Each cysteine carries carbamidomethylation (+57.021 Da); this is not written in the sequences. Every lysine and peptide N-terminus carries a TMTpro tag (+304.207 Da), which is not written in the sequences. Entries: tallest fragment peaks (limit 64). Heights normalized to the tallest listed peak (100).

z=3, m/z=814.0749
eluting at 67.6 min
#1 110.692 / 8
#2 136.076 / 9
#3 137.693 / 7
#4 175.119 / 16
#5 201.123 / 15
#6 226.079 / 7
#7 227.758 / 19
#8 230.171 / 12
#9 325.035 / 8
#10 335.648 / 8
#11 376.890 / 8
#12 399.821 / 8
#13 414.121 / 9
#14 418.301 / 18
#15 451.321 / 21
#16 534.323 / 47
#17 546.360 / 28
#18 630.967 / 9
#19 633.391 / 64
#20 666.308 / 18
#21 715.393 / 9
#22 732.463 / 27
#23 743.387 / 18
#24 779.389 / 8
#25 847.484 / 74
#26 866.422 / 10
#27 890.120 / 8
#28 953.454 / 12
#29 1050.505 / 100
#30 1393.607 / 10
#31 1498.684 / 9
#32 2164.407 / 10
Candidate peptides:
#1 GTAVVDLSGNGDPSSICTVMR: 99%
Modifications: only the fixed ones | Theoretical neutral mass: 2439.2058 Da | Mass error: -1.2 ppm | From protein: Probable arginine--tRNA ligase, mitochondrial (RARS2, Q5T160) | Position in protein: 295-315 | Measured neutral mass: 2439.203 Da | Order taken from the database: G1-A3, L7-S8, G9-D12, C17-M20
Annotation:
175.119  y1
666.308  y5
779.389  y6
866.422  y7
953.454  y8
1050.505  y9
1393.607  y13
534.323  b3
633.391  b4
732.463  b5
847.484  b6
201.123  LS internal

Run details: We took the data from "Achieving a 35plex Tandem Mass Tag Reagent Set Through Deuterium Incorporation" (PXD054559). Organism(s): Homo sapiens. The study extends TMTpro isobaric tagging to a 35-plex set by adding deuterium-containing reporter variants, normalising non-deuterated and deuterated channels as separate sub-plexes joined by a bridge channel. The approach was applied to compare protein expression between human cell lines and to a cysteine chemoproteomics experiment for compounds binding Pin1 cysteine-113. Sample conditions: material: cells. Protease: trypsin. Ion dissociation was performed by HCD.